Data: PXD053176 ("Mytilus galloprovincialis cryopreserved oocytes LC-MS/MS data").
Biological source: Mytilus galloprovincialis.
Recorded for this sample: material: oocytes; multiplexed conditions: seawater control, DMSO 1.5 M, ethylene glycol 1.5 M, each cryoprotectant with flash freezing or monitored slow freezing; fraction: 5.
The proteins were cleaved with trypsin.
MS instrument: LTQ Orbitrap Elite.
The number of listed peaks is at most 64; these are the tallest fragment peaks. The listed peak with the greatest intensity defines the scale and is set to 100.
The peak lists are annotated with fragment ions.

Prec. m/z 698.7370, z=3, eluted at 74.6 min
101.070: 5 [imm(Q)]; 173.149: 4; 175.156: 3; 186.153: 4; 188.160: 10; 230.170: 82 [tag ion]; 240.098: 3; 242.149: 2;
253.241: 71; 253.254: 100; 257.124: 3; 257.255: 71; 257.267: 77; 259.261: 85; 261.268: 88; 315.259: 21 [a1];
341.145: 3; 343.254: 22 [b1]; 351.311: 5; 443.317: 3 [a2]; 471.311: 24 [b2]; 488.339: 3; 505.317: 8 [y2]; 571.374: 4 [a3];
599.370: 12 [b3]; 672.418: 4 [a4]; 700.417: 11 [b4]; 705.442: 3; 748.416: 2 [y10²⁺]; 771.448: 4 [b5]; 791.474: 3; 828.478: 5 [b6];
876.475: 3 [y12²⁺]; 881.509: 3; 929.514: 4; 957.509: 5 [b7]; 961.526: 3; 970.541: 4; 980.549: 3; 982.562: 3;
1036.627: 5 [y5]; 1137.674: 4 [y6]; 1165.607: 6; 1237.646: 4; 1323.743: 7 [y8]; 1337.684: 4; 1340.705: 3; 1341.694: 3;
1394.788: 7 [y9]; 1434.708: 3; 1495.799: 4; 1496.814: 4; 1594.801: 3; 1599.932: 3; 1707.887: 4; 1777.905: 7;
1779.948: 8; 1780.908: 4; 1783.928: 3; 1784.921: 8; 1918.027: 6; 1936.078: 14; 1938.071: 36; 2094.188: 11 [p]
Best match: [TMT6plex]-LQQTAGETSSK[TMT6plex]K[TMT6plex]E (secure)
Calculated mass: 2093.1937 Da
Protein's organism: Mytilus galloprovincialis
Measured neutral mass: 2093.189 Da